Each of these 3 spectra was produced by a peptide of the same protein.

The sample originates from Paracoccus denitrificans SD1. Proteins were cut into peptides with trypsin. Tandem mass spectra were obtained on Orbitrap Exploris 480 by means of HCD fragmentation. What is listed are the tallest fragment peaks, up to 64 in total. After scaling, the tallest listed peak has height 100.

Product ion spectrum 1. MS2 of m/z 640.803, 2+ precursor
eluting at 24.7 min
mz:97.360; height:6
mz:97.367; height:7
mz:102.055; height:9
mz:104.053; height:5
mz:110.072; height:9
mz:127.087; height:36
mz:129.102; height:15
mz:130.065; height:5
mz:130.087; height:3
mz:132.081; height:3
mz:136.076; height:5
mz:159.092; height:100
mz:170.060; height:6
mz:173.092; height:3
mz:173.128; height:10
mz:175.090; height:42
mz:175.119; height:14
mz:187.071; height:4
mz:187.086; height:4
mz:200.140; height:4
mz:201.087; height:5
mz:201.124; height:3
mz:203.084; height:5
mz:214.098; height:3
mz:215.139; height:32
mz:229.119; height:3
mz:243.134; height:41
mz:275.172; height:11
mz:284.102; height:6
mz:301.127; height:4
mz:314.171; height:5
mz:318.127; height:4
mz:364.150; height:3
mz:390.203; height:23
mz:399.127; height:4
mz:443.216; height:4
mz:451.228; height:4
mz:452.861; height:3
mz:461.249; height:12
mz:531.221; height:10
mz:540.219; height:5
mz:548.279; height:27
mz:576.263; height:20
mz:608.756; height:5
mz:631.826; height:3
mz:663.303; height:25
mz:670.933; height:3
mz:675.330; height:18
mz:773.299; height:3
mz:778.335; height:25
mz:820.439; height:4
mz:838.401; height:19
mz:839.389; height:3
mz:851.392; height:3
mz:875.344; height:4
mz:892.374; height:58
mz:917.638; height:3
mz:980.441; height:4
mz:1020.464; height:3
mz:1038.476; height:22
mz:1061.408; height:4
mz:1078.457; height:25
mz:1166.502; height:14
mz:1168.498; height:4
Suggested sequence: LEAEYVGEDGAK, near certain
Fragment annotation: y3 275.172; y4 390.203; y6 576.263; y7 675.330; y8 838.401; y10 1038.476; b2 243.134; b3 314.171; b4 443.216; y1-H2O 129.102; y1-NH3 130.087; y2-H2O 200.140; y2-NH3 201.124; y10-H2O 1020.464; a2 215.139; internal AEY 364.150; E immonium 102.055; Y immonium 136.076
Probably co-isolated: AMWNDDSASQR, charge 2, m/z 640.77; its peaks: y1 175.119; b2 203.084; y4 461.249; y5 548.279; y6 663.303; y7 778.335; y8 892.374; y9 1078.457

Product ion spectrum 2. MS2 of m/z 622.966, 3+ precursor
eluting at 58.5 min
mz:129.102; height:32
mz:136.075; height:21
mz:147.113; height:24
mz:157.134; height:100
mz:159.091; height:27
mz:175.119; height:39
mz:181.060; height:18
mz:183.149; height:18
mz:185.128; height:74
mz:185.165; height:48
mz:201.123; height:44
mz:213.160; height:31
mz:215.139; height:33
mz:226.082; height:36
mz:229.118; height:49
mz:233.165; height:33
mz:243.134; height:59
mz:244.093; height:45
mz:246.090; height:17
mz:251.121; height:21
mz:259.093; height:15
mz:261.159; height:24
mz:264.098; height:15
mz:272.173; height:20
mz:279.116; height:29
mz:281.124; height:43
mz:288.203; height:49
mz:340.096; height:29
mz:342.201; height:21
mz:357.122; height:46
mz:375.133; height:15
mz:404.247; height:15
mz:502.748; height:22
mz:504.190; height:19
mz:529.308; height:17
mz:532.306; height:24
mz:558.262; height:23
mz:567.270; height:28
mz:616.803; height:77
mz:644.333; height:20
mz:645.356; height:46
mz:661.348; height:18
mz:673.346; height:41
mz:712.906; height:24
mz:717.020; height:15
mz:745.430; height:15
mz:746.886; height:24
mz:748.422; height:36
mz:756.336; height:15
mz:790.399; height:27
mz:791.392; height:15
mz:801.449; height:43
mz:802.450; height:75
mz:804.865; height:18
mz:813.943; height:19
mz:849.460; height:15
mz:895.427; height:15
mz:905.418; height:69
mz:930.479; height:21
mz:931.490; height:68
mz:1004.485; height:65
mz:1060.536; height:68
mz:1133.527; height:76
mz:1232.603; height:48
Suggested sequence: ENMFIVEVDEEGAKEK, near certain
Fragment annotation: y1 147.113; y3 404.247; y5 532.306; y6 661.348; y7 790.399; y8 905.418; y9 1004.485; y9 2+ 502.748; y10 1133.527; y10 2+ 567.270; y11 1232.603; y11 2+ 616.803; y12 2+ 673.346; y13 2+ 746.886; b2 244.093; b3 375.133; y1-H2O 129.102; y6-NH3 644.333; y10-H2O 2+ 558.262; b2-H2O 226.082; b3-H2O 357.122; b4-H2O 504.190; internal IVE 342.201

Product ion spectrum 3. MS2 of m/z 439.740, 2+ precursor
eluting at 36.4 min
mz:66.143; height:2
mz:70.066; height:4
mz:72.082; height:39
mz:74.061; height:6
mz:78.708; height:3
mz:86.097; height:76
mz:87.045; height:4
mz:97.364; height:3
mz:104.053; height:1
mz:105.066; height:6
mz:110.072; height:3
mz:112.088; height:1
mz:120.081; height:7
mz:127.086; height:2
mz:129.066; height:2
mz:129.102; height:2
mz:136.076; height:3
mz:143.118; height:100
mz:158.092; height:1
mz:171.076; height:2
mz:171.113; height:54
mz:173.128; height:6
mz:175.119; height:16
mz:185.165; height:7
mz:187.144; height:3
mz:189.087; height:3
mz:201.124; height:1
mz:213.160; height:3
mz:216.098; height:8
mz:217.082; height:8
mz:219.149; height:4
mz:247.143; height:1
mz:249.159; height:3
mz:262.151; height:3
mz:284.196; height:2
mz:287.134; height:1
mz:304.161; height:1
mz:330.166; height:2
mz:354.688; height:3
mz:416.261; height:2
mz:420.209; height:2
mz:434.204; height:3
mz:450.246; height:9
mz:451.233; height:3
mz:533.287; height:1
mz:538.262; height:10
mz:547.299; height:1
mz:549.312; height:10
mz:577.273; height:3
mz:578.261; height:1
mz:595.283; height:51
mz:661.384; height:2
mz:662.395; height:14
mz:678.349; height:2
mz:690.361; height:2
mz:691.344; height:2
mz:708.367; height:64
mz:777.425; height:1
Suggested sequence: AVLGSFER, near certain
Fragment annotation: y1 175.119; y2 304.161; y3 451.233; y4 538.262; y5 595.283; y6 708.367; y6 2+ 354.688; b2 171.113; b3 284.196; y1-NH3 158.092; y2-NH3 287.134; y3-NH3 434.204; y5-H2O 577.273; y5-NH3 578.261; y6-H2O 690.361; y6-NH3 691.344; a2 143.118; internal VL-CO 185.165; internal VL 213.160; V immonium 72.082; L/I immonium 86.097; R-NH3 immonium 112.088; F immonium 120.081

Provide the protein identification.
Threonine--tRNA ligase (thrS, A1B0M2).

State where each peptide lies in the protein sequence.
ENMFIVEVDEEGAKEK (319-334), LEAEYVGEDGAK (503-514), AVLGSFER (523-530).

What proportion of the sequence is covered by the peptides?
36 of 648 residues (6%).